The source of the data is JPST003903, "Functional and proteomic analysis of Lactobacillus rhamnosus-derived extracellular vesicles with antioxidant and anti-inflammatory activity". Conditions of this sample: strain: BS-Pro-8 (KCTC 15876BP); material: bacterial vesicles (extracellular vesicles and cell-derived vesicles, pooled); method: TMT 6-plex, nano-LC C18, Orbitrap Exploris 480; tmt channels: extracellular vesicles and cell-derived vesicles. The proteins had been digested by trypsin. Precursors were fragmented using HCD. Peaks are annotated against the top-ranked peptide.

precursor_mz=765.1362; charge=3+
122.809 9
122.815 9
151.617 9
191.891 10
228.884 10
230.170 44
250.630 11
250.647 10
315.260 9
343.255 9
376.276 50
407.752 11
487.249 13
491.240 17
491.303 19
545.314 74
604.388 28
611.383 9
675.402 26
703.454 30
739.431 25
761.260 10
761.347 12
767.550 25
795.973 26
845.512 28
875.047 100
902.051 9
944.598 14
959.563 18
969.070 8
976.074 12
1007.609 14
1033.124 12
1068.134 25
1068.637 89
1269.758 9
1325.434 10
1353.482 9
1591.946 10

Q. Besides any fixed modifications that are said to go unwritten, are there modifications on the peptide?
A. Yes, this peptide has a TMT 6/10/11-plex tag on the N-terminus and a TMT 6/10/11-plex tag on K16.

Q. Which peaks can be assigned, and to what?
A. 376.276 y1 +K(+229.16); 491.303 y2 +D; 604.388 y3 +L; 703.454 y4 +V; 944.598 y6 +QL; 1269.758 y9 +PVE; 875.047 y13^2+; 976.074 y15^2+ +SD; 343.255 b1 +(+229.16)-I; 545.314 b3 +SD; 407.752 b5^2+ +LR; 675.402 b10^2+; 739.431 b11^2+ +Q; 795.973 b12^2+ +L; 845.512 b13^2+ +V; 902.051 b14^2+ +L; 959.563 b15^2+ +D; 1007.609 b7-NH3; 315.260 a1; 230.170 cleaved tag

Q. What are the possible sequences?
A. (+229.16)-ISDLRPIPVEQLVLDK(+229.16)
Match probability: 0.99
Other contenders: none

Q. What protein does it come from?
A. Pyruvate oxidase (spxB, A0A508Z1H3), residues 532 to 547.

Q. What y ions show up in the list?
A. y1, y2, y3, y4, y6, y9, y13 and y15.

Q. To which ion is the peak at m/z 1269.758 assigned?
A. That peak, m/z 1269.758, is y9: the last 9 residues (PVEQLVLDK), charge 1+.

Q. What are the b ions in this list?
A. b1, b3, b5, b10, b11, b12, b13, b14 and b15.